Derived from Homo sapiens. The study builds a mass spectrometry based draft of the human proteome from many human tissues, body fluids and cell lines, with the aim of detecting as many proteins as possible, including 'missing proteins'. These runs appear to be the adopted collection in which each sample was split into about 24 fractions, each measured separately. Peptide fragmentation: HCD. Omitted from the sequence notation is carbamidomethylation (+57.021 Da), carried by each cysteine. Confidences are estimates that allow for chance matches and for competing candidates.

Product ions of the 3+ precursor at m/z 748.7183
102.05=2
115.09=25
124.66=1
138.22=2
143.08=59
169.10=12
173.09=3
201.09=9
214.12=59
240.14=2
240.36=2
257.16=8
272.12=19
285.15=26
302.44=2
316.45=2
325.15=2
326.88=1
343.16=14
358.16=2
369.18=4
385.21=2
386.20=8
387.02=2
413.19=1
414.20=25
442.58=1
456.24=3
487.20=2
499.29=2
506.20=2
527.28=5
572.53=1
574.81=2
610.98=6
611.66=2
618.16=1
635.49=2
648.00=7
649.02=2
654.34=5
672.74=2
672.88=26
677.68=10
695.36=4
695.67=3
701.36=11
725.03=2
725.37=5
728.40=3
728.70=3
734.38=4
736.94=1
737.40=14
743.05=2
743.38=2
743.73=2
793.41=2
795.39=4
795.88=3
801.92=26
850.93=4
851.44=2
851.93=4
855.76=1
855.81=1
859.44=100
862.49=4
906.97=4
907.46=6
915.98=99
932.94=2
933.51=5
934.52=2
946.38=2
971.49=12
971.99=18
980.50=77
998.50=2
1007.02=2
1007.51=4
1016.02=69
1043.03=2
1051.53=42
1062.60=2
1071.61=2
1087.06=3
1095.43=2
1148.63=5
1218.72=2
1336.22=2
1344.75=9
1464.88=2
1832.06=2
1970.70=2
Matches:
- AAAAEIDEEPVSKAKQSRSEK 99%
Elemental formula: C93H158N28O36
Calculated monoisotopic mass: 2243.1394 Da
Precursor mass error: -2.8 ppm
Backbone bonds with an ion: 12 of 20
Protein match: Nascent polypeptide-associated complex subunit alpha (NACA, Q13765)
Position in protein: 54-74
Organism: Homo sapiens
Precursor neutral mass: 2243.133 Da
Residues whose order the peaks leave open: P10-V11, S12-K13, A14-K15, Q16-K21
Interpreted peaks: y6 734.38; y8 933.51; y10 1148.63; y10(2+) 574.81; y12 1344.75; y12(2+) 672.88; y13(2+) 737.40; y14(2+) 801.92; y15(2+) 859.44; y16(2+) 915.98; y17(2+) 980.50; y18(2+) 1016.02; y18(3+) 677.68; y19(2+) 1051.53; y19(3+) 701.36; y20(2+) 1087.06; y20(3+) 725.03; b2 143.08; b3 214.12; b4 285.15; b5 414.20; b6 527.28; y3-18(2+) 173.09; y13-18(2+) 728.40; y14-17(2+) 793.41; y15-17(2+) 850.93; y16-18(2+) 906.97; y16-17(2+) 907.46; y17-18(2+) 971.49; y17-17(2+) 971.99; y18-17(2+) 1007.51; y19-17(2+) 1043.03; a2 115.09; a4 257.16; a5 386.20; a6 499.29; AE internal 201.09; AAE internal 272.12; AAAE internal 343.16; AAEI internal 385.21; EIDE internal 487.20; Imm-E 102.05; y20(3+)+i 725.37